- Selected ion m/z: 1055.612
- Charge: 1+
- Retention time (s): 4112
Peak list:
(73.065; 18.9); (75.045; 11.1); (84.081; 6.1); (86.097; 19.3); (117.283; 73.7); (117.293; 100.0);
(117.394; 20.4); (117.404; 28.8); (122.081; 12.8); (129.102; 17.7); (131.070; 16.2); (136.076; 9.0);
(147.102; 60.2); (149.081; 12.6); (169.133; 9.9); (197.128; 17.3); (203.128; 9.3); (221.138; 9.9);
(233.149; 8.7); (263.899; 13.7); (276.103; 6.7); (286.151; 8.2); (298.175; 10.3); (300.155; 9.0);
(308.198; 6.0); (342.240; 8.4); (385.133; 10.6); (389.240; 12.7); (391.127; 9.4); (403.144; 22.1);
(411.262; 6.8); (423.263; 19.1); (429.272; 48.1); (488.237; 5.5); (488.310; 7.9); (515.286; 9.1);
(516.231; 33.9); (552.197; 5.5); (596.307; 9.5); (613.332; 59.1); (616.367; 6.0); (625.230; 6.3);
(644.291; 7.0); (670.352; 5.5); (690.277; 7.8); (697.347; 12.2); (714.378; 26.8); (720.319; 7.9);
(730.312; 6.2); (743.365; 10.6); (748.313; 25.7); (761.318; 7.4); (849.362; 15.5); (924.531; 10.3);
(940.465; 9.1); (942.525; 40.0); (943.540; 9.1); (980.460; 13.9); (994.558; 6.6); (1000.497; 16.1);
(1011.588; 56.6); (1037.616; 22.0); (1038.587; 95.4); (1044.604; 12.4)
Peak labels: {"y(3)": 342.240, "b(5)": 613.332, "b(6)": 714.378, "b(8)": 924.531, "b(5)-17": 596.307, "b(6)-17": 697.347, "precursor-18": 1037.616, "precursor-17": 1038.587, "imm L/I": 86.097}
Leading candidate: VERDLTPLI 0.45; or REVVETPLL 0.40
Precursor neutral mass: 1054.605 Da

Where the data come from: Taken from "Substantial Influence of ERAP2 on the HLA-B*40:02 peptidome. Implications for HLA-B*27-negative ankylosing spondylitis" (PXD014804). Sample: Homo sapiens. Experimental condition: strain: HMy2.C1R transfected with HLA-B*40:02; material: B lymphoblastoid cells; extract: HLA class I-bound peptides (W6/32 immunoaffinity, acid elution). A protease was not used on the sample before the peptides were measured. Note that the data were acquired on Q Exactive with HCD fragmentation.